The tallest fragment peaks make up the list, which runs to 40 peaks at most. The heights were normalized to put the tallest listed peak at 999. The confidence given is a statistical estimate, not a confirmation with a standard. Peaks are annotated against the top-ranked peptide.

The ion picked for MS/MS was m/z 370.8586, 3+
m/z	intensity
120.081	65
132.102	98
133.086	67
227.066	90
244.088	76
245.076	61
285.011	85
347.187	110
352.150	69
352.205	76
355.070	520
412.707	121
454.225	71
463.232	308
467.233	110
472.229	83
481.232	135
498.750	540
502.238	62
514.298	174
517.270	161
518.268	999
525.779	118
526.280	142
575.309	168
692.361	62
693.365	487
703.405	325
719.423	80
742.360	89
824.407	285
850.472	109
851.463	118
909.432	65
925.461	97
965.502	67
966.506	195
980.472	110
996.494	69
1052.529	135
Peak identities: y(1) +L at 132.102 | y(6) at 719.423 | z(5) at 575.309 | z(6) +K at 703.405 | z(6)²⁺ at 352.205 | z(7) +F at 850.472 | z(8) +D at 965.502 | b(2) +ED at 245.076 | c(5) at 693.365 | c(5)²⁺ at 347.187 | c(6) +M at 824.407 | c(6)²⁺ at 412.707 | c(7) +T at 925.461 | c(7)²⁺ at 463.232 | c(8) +A at 996.494 | c(8)²⁺ at 498.750 | z(8)+H at 966.506 | b(2)-H2O at 227.066 | b(8)-H2O²⁺ at 481.232 | c(5)-H at 692.361 | Imm-F at 120.081
Shortlist: {"EDFKRMTAL": "99%"}
Backbone bonds with an ion: 8 of 8
Protein match: Carnitine O-palmitoyltransferase 1, liver isoform (CPT1A, P50416)
Position in protein: 197-205
Species: Homo sapiens

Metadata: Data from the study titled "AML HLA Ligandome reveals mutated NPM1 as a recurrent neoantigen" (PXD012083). Species of origin: Homo sapiens. Sample conditions: clinical group: acute myeloid leukemia; extract: HLA-bound peptides (immunoprecipitation). Digestion protocol: none (no protease). Fragmentation type: EThcD.